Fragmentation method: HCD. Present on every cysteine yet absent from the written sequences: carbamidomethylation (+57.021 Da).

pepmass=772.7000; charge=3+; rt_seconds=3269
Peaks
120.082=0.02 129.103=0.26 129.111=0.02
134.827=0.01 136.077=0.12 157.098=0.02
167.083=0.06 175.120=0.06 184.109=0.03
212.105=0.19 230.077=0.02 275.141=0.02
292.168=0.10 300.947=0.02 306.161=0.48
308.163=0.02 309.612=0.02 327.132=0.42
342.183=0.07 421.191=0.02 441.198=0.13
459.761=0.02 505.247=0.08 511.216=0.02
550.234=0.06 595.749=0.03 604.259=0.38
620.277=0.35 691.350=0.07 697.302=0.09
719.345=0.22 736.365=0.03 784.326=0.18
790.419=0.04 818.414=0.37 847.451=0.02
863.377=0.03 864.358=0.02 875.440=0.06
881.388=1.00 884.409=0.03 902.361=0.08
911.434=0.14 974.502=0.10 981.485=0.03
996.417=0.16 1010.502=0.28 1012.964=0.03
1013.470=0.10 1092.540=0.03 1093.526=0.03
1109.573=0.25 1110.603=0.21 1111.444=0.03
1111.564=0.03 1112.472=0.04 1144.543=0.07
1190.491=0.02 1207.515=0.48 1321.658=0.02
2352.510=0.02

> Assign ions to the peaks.
175.120 = y_1 +R, 306.161 = y_2 +M, 421.191 = y_3 +D, 550.234 = y_4 +E, 697.302 = y_5 +F, 881.388 = y_7 +PS, 441.198 = y_7++, 996.417 = y_8 +D, 1207.515 = y_10 +PN, 604.259 = y_10++, 1012.964 = y_17++, 292.168 = b_2 +YK, 911.434 = b_7, 1010.502 = b_8 +V, 1109.573 = b_9 +V, 863.377 = y_7-H2O, 864.358 = y_7-NH3, 1190.491 = y_10-NH3, 595.749 = y_10-NH3++, 275.141 = b_2-NH3, 1092.540 = b_9-NH3, 184.109 = PN-CO internal, 212.105 = PN internal, 230.077 = ND internal, 327.132 = PND internal, 342.183 = PPF internal, 505.247 = PPFY internal, 511.216 = PNDPS internal, 620.277 = PPFYD internal, 719.345 = PPFYDV internal, 120.082 = Imm-F, 136.077 = Imm-Y

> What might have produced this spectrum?
YKPPFYDVVPNDPSFEDMR, 0.99

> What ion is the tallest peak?
The peak at m/z 881.388 is assigned to y_7, which represents the last 7 residues (PSFEDMR), charge 1+.